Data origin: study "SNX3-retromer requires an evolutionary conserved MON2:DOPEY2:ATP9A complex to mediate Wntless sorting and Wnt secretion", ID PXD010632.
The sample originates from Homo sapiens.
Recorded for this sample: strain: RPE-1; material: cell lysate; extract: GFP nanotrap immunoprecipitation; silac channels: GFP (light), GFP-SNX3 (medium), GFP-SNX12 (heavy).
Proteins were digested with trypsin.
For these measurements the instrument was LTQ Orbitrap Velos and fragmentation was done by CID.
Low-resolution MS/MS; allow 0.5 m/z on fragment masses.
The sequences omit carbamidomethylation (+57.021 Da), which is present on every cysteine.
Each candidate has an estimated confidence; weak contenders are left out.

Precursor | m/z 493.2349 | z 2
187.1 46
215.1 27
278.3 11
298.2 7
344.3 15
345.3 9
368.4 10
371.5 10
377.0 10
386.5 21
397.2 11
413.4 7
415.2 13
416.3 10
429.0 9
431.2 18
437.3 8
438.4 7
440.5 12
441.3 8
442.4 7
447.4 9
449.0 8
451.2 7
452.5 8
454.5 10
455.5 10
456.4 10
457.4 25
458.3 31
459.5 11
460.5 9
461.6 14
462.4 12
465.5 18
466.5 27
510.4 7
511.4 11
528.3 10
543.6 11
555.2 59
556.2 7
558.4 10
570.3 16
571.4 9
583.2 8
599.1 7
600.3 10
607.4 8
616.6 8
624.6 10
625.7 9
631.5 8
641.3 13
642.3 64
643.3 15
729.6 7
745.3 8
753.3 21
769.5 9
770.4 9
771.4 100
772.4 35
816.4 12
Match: DVESPSWR(+10.01)
Certainty: confident
PTMs: a heavy SILAC label on R8
Molecular formula: C36[13C]6H62N8[15N]4O15
Mass error: +1.2 ppm
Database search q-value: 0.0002
From protein: Unconventional myosin-Ic (MYO1C, O00159)
Position in protein: 405-412
Organism: Homo sapiens
Interpreted peaks: a2 at 187.1, b2 at 215.1, y4++ at 278.3, b3 at 344.3, b4 at 431.2, y3 at 458.3, y3 isotope at 459.5, b5 at 528.3, y4 at 555.2, y4 isotope at 556.2, y5 at 642.3, y5 isotope at 643.3, y6-H2O at 753.3, y6 at 771.4, y6 isotope at 772.4